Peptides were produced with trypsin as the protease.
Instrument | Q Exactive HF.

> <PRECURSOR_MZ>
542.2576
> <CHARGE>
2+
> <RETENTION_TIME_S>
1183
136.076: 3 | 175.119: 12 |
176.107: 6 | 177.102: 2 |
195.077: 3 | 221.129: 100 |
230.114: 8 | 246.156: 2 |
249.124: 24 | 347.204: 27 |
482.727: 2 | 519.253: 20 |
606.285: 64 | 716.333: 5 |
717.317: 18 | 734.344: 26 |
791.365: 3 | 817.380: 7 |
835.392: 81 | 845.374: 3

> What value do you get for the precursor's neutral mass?
Take the m/z, subtract 1.00728, multiply what remains by 2, and you get 1082.501 Da.

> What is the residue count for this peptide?
10 residues in total.

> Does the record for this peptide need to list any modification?
The answer is no.

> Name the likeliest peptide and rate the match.
#1 TFTQSGDTAR - very strong, 99%

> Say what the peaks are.
175.12	y1
221.13	a2
230.11	int TQ
246.16	y2
249.12	b2
347.20	y3
482.73	y9-18^2
519.25	y5
606.29	y6
716.33	y7-18
717.32	y7-17
734.34	y7
817.38	y8-18
835.39	y8

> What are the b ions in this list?
b2.

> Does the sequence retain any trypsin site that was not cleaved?
No, none.

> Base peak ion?
What appears at m/z 221.129 is a2, namely the first 2 residues (TF), charge 1+, minus CO.